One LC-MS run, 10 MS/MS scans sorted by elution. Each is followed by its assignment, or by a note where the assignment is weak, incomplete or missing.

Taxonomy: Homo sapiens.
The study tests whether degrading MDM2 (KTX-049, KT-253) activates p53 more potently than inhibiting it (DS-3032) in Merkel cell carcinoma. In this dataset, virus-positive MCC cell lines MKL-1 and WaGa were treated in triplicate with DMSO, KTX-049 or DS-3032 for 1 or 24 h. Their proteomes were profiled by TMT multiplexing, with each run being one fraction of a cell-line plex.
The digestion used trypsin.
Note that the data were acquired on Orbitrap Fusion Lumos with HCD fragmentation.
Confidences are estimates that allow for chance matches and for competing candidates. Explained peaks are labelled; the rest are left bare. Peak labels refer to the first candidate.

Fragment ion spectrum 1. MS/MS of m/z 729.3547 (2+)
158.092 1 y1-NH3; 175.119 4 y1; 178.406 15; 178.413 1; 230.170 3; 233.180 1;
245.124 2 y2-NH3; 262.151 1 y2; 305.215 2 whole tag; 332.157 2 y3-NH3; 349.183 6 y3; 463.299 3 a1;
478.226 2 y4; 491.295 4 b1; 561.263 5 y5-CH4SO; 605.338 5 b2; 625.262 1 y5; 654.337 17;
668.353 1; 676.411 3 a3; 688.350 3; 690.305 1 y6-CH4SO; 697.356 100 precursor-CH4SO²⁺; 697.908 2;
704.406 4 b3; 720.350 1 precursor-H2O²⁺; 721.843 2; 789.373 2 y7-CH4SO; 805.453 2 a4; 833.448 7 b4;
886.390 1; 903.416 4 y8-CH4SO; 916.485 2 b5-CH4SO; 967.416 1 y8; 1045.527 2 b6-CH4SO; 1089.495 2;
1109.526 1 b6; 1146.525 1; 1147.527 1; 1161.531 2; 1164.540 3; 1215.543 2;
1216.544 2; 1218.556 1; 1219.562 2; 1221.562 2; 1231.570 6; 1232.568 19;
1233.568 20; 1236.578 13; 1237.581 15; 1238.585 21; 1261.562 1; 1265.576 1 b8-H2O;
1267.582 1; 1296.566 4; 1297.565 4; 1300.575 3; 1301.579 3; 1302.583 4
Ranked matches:
1. (+304.21)-WNVEM(+15.99)ESSR [fairly high, 90%]
Modified residues: a TMTpro tag on the N-terminus and oxidation on M5 | Error: +0.5 ppm

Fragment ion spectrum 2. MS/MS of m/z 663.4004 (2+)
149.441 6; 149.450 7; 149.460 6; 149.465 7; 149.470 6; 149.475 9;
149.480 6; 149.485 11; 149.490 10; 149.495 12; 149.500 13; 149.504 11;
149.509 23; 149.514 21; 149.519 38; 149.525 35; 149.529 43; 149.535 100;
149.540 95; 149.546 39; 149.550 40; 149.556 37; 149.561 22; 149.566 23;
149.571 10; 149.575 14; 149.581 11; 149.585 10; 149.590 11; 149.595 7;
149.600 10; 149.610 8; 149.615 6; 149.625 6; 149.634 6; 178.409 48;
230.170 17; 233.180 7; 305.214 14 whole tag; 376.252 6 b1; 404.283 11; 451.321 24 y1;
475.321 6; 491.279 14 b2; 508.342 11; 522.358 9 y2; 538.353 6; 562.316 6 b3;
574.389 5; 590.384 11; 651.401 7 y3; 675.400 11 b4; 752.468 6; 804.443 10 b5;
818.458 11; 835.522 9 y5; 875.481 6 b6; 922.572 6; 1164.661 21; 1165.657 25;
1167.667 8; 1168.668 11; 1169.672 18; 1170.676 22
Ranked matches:
1. (+304.21)-ADALEAK(+304.21) [fairly high, 90%]
Modified residues: a TMTpro tag on the N-terminus and a TMTpro tag on K7 | Error: +1.1 ppm

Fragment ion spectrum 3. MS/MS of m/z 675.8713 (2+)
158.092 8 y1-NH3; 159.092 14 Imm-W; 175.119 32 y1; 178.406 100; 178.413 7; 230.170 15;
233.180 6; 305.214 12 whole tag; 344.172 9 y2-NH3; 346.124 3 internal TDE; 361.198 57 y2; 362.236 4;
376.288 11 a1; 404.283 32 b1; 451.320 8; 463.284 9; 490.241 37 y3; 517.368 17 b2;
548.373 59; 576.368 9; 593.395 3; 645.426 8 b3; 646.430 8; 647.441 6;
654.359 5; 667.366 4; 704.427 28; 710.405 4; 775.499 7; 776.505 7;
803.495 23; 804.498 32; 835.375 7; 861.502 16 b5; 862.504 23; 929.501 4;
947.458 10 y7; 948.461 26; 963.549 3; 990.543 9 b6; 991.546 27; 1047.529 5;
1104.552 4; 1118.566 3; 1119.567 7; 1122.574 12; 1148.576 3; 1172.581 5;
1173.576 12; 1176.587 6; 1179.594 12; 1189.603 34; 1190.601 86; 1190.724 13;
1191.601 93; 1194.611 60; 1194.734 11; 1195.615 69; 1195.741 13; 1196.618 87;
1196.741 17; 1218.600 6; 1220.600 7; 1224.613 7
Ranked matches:
1. (+304.21)-VIQTDEWR [high, 99%]
Modified residues: a TMTpro tag on the N-terminus | Error: +1.2 ppm

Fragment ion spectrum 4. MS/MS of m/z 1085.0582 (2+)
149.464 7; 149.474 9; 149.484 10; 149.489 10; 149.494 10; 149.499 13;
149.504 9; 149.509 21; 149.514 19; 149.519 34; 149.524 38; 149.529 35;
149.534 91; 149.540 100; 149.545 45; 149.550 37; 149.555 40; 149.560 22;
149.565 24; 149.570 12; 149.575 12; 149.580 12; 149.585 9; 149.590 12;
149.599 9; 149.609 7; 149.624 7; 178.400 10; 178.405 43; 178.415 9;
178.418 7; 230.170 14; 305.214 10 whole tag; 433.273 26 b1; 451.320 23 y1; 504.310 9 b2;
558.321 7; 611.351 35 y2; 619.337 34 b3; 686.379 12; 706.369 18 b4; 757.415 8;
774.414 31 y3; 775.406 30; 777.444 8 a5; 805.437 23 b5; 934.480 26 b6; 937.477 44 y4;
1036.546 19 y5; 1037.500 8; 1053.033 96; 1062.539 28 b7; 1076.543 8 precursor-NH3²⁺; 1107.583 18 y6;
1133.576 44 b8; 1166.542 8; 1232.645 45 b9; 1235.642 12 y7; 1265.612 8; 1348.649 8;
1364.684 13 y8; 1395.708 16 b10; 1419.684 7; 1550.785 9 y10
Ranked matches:
1. (+304.21)-QADSVEQAVYYC(+57.02)K(+304.21) [high, 99%]
Modified residues: a TMTpro tag on the N-terminus, carbamidomethylation on C12 and a TMTpro tag on K13 | Error: -2.3 ppm

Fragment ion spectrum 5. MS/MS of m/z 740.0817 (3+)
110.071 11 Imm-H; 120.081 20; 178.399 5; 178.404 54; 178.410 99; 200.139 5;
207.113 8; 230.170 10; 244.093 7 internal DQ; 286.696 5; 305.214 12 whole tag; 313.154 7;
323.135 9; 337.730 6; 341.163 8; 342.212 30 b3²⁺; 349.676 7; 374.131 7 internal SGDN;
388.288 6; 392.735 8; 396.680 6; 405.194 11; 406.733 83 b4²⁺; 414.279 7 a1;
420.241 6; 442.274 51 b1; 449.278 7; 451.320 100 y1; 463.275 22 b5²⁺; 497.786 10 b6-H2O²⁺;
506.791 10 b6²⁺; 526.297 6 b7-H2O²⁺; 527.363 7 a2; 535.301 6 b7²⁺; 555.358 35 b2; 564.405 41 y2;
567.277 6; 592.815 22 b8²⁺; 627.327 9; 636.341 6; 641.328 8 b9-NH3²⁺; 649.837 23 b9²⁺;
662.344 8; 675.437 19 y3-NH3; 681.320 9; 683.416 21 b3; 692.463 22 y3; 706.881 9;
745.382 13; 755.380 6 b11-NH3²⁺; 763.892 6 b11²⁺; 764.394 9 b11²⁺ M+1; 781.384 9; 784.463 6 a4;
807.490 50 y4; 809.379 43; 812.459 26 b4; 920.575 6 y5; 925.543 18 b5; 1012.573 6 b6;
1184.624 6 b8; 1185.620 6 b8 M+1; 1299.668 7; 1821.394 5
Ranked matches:
1. (+304.21)-HIQELSGDNIDQIK(+304.21) [high, 99%]
Modified residues: a TMTpro tag on the N-terminus and a TMTpro tag on K14 | Error: -0.8 ppm

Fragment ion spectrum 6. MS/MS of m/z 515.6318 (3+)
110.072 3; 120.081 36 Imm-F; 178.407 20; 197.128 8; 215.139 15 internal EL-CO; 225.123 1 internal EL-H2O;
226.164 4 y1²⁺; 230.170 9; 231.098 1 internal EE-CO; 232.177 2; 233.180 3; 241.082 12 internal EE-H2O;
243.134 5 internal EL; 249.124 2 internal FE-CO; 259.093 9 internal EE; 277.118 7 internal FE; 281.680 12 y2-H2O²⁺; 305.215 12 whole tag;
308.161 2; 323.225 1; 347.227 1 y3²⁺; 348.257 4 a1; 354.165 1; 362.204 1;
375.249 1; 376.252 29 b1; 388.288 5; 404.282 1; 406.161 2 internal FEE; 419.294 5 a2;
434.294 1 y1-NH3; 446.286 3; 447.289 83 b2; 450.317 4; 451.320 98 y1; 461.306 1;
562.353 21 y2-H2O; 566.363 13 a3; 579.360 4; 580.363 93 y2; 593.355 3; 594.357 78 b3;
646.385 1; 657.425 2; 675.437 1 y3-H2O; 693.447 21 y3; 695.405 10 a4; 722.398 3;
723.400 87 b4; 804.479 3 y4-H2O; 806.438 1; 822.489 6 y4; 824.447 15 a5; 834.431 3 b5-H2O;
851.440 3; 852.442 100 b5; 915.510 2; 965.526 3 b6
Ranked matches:
1. (+304.21)-AAFEELEK(+304.21) [high, 99%]
Modified residues: a TMTpro tag on the N-terminus and a TMTpro tag on K8 | Error: -0.5 ppm

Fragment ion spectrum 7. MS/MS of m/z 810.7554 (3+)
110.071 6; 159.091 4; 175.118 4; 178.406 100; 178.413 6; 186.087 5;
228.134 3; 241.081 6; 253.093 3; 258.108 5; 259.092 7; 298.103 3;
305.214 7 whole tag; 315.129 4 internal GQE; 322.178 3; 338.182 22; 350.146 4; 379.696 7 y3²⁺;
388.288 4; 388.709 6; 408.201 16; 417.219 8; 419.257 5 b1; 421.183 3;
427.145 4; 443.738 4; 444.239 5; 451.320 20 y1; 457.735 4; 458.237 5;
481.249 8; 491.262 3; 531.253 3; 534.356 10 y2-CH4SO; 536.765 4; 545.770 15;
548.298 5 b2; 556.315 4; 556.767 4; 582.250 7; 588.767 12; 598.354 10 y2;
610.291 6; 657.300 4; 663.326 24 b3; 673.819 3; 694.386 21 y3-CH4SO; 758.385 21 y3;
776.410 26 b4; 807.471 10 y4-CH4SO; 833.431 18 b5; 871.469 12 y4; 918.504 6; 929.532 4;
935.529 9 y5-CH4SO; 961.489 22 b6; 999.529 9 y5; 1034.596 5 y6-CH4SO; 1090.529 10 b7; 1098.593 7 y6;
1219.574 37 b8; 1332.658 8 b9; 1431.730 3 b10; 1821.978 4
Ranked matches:
1. (+304.21)-NEDLGQEEIVQLC(+57.02)M(+15.99)K(+304.21) [high, 99%]
Modified residues: a TMTpro tag on the N-terminus, carbamidomethylation on C13, oxidation on M14 and a TMTpro tag on K15 | Error: +0.7 ppm

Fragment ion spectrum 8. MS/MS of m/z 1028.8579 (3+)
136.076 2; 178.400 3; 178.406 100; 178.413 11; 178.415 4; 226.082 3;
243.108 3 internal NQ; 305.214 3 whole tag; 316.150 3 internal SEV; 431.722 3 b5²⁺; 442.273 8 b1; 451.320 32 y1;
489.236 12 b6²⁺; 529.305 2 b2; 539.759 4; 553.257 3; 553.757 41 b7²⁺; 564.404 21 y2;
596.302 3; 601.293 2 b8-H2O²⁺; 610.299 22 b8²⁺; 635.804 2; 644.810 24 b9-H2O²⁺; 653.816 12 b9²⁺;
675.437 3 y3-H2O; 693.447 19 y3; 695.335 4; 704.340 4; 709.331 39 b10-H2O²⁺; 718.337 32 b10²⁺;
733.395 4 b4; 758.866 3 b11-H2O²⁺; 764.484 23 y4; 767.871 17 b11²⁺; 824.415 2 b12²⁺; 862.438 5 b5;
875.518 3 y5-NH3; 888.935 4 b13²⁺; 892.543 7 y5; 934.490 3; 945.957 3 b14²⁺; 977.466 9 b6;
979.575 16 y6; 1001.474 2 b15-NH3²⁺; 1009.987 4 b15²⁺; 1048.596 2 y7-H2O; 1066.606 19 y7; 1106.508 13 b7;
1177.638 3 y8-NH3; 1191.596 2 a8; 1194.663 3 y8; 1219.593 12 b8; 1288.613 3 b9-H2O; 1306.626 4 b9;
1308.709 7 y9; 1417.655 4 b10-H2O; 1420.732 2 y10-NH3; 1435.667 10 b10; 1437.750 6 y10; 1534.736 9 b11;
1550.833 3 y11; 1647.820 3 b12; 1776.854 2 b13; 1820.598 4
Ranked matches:
1. (+304.21)-HSGFEDELSEVLENQSSQAELK(+304.21) [high, 99%]
Modified residues: a TMTpro tag on the N-terminus and a TMTpro tag on K22 | Error: -0.8 ppm

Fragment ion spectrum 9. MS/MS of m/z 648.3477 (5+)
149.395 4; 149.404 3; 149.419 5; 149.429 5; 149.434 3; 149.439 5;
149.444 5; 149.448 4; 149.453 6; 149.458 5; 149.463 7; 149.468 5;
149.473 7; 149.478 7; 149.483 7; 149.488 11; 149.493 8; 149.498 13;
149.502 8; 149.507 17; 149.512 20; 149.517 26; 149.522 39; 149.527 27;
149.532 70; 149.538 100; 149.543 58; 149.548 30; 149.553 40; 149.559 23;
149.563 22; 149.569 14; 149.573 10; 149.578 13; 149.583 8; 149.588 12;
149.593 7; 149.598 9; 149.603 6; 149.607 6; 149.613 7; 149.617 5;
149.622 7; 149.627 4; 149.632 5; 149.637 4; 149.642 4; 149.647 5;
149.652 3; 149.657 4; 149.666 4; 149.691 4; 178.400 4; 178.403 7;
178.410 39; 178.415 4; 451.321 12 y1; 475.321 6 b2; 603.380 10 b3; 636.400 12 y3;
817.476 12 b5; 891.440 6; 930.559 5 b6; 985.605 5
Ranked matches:
1. (+304.21)-GLQVDLQSDGAAAEDIVASEQSLGQK(+304.21) [low, 60%]

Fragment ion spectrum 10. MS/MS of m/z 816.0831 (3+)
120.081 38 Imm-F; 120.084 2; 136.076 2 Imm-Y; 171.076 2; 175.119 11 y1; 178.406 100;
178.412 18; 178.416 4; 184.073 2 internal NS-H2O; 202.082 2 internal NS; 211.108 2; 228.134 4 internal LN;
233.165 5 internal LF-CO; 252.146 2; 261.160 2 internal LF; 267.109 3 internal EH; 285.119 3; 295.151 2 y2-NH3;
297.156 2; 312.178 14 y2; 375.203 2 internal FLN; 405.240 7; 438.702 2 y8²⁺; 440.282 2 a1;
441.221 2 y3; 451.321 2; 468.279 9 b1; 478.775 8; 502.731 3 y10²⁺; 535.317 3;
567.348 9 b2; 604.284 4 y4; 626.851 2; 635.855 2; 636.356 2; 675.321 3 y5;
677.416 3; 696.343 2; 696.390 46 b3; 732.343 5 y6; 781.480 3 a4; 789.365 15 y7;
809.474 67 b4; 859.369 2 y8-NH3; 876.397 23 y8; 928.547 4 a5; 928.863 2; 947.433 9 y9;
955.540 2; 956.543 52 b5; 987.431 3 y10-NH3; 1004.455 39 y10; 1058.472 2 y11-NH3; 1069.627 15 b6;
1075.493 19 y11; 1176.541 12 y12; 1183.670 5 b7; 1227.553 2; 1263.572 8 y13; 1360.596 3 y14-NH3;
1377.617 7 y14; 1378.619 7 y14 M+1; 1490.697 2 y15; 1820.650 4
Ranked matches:
1. (+304.21)-YVELFLNSTAGASGGAYEHR [high, 99%]
Modified residues: a TMTpro tag on the N-terminus | Error: +1.0 ppm